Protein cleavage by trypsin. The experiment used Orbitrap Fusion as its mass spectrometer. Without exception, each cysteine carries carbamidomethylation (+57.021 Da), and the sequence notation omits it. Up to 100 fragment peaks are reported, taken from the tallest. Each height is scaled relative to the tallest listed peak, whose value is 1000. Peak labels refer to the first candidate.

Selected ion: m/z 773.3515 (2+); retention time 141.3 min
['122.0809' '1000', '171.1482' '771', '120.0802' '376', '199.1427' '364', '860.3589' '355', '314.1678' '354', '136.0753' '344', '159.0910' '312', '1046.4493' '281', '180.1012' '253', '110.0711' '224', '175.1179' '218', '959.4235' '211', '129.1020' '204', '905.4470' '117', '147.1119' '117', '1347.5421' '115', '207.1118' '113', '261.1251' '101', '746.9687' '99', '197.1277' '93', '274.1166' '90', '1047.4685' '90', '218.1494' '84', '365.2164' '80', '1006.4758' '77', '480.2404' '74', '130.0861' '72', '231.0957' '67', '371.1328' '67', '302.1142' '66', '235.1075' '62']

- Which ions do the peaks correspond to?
  147.11	y1
218.15	y2
365.22	y3
480.24	y4
860.36	y7
959.42	y8
1046.45	y9
1347.54	y11
199.14	b2
314.17	b3
129.10	y1-H2O
130.09	y1-NH3
171.15	a2
274.12	int(WS)
302.11	int(DW)
120.08	immonium F
136.08	immonium Y
159.09	immonium W

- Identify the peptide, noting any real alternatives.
  * VVDWSVGYCDFAK - secure

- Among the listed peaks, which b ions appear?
  b2 and b3.

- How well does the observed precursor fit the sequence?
  Computed m/z 773.3558, giving -5.5 ppm error.